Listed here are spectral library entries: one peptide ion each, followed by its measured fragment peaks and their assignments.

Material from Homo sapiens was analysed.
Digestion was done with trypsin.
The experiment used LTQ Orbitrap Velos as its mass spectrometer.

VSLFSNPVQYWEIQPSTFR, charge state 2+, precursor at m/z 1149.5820
159.091 : 4 (imm(W))
169.097 : 6 (b(2)-H2O+)
169.133 : 24 (internal PV-CO)
173.128 : 9 (internal SL-CO)
175.119 : 26 (y(1)+)
187.107 : 8 (b(2)+)
197.128 : 22 (internal PV)
201.123 : 8 (internal SL)
282.181 : 37 (b(3)-H2O+)
292.129 : 6 (internal QY)
322.188 : 9 (y(2)+)
325.185 : 44 (internal PVQ)
349.152 : 6 (internal FSN)
417.210 : 6
466.229 : 9
488.249 : 7 (internal PVQY)
590.293 : 11 (y(5)-NH3+)
607.320 : 100 (y(5)+)
629.303 : 9
630.316 : 7 (b(6)-H2O+)
717.368 : 9 (y(6)-H2O+)
718.350 : 11 (y(6)-NH3+)
735.377 : 31 (y(6)+)
803.371 : 8 (internal PVQYWE)
848.470 : 44 (y(7)+)
866.335 : 7
977.511 : 42 (y(8)+)
1034.594 : 8
1163.585 : 60 (y(9)+)
1326.641 : 53 (y(10)+)
1401.818 : 15
1402.805 : 26
1437.692 : 22 (y(11)-NH3+)
1454.712 : 31 (y(11)+)
1455.703 : 49 (y(11)+ M+1)
1456.726 : 8
1553.763 : 8 (y(12)+)
1650.844 : 94 (y(13)+)
1652.792 : 37
1764.844 : 9 (y(14)+)
1851.906 : 25 (y(15)+)
P(correct): 99%